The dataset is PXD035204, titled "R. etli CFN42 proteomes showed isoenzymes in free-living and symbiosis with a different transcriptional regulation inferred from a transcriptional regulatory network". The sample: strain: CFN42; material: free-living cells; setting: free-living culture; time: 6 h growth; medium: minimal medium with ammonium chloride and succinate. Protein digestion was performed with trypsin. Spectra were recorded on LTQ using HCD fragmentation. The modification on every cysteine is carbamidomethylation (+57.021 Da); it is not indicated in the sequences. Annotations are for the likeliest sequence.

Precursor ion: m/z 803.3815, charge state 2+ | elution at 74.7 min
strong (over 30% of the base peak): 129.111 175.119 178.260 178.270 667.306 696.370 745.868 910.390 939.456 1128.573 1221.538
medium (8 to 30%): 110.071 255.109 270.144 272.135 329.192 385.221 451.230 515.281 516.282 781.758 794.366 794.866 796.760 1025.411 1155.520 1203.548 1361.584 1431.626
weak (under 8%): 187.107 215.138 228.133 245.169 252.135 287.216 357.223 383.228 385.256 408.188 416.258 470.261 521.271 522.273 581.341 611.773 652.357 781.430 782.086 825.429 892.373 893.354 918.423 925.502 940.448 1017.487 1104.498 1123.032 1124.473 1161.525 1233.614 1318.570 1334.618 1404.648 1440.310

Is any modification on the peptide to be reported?
No, there is none to report.

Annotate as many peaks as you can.
175.119 is y1+ +R, 451.230 is y3+ +FE, 667.306 is y5+ +SE, 910.390 is y7+ +QD, 1025.411 is y8+ +D, 1124.473 is y9+ +V, 1221.538 is y10+ +P, 1334.618 is y11+ +I, 745.868 is y12++ +R, 272.135 is b2+ +DR, 385.221 is b3+ +I, 581.341 is b5+ +PV, 696.370 is b6+ +D, 939.456 is b8+ +QD, 1155.520 is b10+ +SE, 1431.626 is b12+ +FE, 892.373 is y7-H2O+, 893.354 is y7-NH3+, 1203.548 is y10-H2O+, 255.109 is b2-NH3+, 357.223 is a3+, 794.366 is precursor-H2O++, 794.866 is precursor-NH3++

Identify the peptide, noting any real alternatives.
DRIPVDQDSEFER
Certainty: 0.99

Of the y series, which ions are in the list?
y1, y3, y5, y7, y8, y9, y10, y11 and y12.

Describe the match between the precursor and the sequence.
The error is +3.4 ppm relative to the theoretical m/z of 803.3788.

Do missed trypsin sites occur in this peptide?
The count is 1, after R2.

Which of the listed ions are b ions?
b2, b3, b5, b6, b8, b10 and b12.